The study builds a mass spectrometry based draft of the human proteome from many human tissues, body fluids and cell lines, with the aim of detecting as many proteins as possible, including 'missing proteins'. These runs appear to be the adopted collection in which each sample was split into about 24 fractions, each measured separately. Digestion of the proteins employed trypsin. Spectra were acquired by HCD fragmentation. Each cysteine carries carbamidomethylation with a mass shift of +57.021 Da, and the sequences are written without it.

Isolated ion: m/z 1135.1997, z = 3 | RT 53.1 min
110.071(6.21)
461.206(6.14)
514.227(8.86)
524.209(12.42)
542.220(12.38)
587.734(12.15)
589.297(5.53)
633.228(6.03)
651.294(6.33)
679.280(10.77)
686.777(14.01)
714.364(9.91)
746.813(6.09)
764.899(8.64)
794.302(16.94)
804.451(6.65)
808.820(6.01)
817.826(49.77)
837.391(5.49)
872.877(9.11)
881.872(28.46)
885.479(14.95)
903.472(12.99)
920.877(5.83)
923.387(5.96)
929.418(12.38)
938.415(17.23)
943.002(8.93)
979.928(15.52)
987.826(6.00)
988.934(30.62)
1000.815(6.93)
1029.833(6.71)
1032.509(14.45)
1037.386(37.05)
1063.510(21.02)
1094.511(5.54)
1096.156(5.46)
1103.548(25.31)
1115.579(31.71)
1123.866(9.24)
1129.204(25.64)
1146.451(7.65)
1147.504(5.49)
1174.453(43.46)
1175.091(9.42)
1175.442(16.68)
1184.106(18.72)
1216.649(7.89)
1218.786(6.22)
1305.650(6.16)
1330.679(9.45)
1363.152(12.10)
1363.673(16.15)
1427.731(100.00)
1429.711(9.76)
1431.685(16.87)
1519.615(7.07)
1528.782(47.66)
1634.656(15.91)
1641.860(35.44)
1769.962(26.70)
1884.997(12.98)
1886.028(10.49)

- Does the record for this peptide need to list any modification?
  Reportable modification: yes; deamidation on N14.

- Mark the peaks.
  - 903.472: y7
- 1032.509: y8
- 1103.548: y9
- 1216.649: y10
- 1330.679: y11
- 1427.731: y12
- 714.364: y12^2
- 1528.782: y13
- 764.899: y13^2
- 1641.860: y14
- 1769.962: y15
- 885.479: y15^2
- 1884.997: y16
- 943.002: y16^2
- 1115.579: y19^2
- 1184.106: y20^2
- 1305.650: y22^2
- 1363.152: y23^2
- 1431.685: y24^2
- 542.220: b5
- 679.280: b6
- 794.302: b7
- 1037.386: b9
- 1174.453: b10
- 587.734: b10^2
- 686.777: b12^2
- 1519.615: b13
- 1634.656: b14
- 817.826: b14^2
- 881.872: b15^2
- 938.415: b16^2
- 988.934: b17^2
- 1175.091: y20-H2O^2
- 524.209: b5-H2O
- 808.820: b14-H2O^2
- 872.877: b15-H2O^2
- 929.418: b16-H2O^2
- 979.928: b17-H2O^2
- 514.227: a5
- 1146.451: a10
- 1129.204: parent-H2O^3
- 589.297: internal PTFN[+0.9840]K
- 110.071: immonium H

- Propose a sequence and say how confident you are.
  1. TDTSHHDQDHPTFN[+0.9840]KITPNLAEFAFSLYR	99%